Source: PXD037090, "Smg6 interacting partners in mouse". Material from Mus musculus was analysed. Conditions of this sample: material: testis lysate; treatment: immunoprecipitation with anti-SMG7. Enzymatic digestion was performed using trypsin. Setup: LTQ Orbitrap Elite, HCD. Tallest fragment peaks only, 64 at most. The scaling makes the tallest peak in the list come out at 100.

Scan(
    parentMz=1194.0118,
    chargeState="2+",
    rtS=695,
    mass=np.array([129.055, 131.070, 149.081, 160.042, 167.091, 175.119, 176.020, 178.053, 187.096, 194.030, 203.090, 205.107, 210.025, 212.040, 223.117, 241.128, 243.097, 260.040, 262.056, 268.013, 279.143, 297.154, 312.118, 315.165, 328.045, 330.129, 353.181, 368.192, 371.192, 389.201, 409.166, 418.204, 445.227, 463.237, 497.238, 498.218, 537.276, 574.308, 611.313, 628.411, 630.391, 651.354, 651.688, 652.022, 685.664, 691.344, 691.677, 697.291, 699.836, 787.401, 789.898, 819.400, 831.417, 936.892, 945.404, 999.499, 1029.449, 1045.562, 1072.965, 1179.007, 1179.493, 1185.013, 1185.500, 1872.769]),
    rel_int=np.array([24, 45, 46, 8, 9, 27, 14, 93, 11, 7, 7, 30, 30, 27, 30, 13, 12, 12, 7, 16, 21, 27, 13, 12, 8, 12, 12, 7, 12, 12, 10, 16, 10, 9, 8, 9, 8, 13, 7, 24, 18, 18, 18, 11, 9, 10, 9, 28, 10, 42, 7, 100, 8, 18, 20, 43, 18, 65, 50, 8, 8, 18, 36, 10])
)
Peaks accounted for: {"175.119": "y1 +R", "418.204": "y4 +GGE", "574.308": "y5 +R", "697.291": "y12++", "945.404": "y18++", "1029.449": "y20++ +PA", "1072.965": "y21++ +S", "243.097": "b2 +(+42.01)-AE", "330.129": "b3 +S", "498.218": "b5 +PA", "1872.769": "y18-NH3", "936.892": "y18-NH3++", "312.118": "b3-H2O", "1185.013": "p-H2O++", "1185.500": "p-NH3++", "297.154": "APGA internal", "353.181": "SPAP internal", "368.192": "PGAAA internal", "497.238": "PGAAAE internal"}
Candidate: (+42.01)-AESPAPGAAAESC(+57.02)GEEQERGGER
Estimated probability: 90%
Also possible: none in contention
Formula: C93H147N31O41S
Theoretical neutral mass: 2386.0091 Da
Matched intensity: 27%
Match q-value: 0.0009
Observed mass: 2386.009 Da